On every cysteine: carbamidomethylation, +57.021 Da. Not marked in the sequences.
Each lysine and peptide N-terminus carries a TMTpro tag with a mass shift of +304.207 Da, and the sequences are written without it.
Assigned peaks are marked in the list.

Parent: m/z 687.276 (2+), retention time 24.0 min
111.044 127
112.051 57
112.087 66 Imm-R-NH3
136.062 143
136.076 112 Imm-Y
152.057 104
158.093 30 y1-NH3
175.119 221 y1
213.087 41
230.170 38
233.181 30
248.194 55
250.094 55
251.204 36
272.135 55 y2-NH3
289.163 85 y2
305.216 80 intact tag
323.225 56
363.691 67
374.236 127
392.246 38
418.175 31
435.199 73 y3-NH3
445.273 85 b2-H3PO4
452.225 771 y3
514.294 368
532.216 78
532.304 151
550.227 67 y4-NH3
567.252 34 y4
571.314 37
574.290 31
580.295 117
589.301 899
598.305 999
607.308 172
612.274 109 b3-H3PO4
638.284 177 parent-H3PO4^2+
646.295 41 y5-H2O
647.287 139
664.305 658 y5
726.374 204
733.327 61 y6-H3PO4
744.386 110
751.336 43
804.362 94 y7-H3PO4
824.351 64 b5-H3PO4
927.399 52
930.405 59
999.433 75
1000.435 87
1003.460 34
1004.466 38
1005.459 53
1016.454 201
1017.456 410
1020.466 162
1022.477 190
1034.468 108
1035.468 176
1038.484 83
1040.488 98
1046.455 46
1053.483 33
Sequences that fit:
#1 S(+79.97)AS(+79.97)PDYNR (very strong, 99%)
Formula: C45[13C]7H83N13[15N]2O24P2; Bonds covered: 5 of 7; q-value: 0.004; Protein match: E3 ubiquitin-protein ligase TRIP12 (TRIP12, Q14669); Protein positions: 75-82; Precursor neutral mass: 1372.537 Da

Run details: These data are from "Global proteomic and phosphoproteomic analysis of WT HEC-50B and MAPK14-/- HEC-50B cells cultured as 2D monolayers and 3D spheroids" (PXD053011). This sample is of Homo sapiens origin. Recorded for this sample: strain: HEC-50B; material: cells; time: 12 days culture; extract: phosphopeptides (Fe-NTA enrichment); mixed conditions: wild type and MAPK14 knockout, 2D monolayer and 3D spheroid; fraction: 1. Digestion protease: trypsin. How were the spectra acquired? On Orbitrap Exploris 480, using HCD.